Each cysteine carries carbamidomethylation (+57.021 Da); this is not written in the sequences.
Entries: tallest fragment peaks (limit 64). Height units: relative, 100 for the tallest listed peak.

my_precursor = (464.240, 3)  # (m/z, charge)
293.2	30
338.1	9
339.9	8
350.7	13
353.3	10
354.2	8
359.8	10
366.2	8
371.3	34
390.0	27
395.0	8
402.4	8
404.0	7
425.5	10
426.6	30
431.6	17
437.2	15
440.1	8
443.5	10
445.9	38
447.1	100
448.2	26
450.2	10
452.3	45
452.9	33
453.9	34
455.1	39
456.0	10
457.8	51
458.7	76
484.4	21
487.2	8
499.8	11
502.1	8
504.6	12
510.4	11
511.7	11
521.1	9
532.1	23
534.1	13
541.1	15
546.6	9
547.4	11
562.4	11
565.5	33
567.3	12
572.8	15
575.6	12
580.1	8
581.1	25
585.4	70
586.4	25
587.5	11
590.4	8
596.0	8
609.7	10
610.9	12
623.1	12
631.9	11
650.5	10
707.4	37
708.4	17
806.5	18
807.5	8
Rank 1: NRESYGVTLSHK
Assignment confidence: 99%
Could also be: none found
PTMs: none; Intensity explained: 35%; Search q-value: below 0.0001
Matched peaks:
- precursor-H2O^3, 458.7
- y5, 585.4
- b6, 707.4
- y3, 371.3
- y8^2, 452.9
- y5^2, 293.2
- y11^3, 426.6
- y5+i, 586.4
- y4, 484.4
- b7, 806.5
- b6+i, 708.4
- b11^2, 623.1
- y3-H2O, 353.3
- b7+i, 807.5
- b7-H2O^2, 395.0
- b4, 487.2
- b7^2, 404.0

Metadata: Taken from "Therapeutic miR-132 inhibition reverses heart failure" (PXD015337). Species sampled: Rattus norvegicus. Sample details: material: neonatal rat cardiomyocytes, membrane protein fraction. The peptides come from proteins digested with trypsin. The mass spectrometer used for acquisition was Orbitrap Fusion Lumos. Low-resolution MS/MS; allow 0.5 m/z on fragment masses.